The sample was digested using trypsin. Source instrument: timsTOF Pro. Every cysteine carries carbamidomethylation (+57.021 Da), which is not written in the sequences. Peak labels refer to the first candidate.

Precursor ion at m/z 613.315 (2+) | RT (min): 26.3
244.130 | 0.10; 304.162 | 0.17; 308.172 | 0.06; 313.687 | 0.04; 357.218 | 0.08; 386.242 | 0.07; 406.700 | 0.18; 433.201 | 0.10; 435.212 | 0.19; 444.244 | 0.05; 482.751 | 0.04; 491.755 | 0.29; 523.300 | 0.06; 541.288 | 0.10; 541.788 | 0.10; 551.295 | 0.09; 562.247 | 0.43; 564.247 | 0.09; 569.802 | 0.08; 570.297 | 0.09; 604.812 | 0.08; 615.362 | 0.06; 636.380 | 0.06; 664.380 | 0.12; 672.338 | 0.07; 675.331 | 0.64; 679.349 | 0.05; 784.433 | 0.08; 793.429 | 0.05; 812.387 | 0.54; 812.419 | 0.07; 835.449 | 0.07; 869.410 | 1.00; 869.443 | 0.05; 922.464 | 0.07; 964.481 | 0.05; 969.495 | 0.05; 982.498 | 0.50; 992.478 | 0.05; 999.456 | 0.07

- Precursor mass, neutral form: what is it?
  1224.615 Da = 2 × (m/z − 1.00728).

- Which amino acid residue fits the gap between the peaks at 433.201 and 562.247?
  Delta = 129.046; match: glutamate (E) (residue mass 129.043).

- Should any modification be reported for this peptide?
  No, none to report.

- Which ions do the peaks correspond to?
  * 304.162 = y(2)
* 433.201 = y(3)
* 562.247 = y(4)
* 675.331 = y(5)
* 812.387 = y(6)
* 406.700 = y(6)^2
* 869.410 = y(7)
* 435.212 = y(7)^2
* 982.498 = y(8)
* 491.755 = y(8)^2
* 541.288 = y(9)^2
* 569.802 = y(10)^2
* 244.130 = b(3)
* 357.218 = b(4)
* 551.295 = b(6)
* 664.380 = b(7)
* 793.429 = b(8)
* 922.464 = b(9)
* 964.481 = y(8)-H2O
* 482.751 = y(8)-H2O^2
* 523.300 = a(6)
* 636.380 = a(7)
* 308.172 = internal LGH
* 541.788 = y(9)^2 iso1

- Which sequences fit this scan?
  SGVLGHLEEER
How sure: 0.99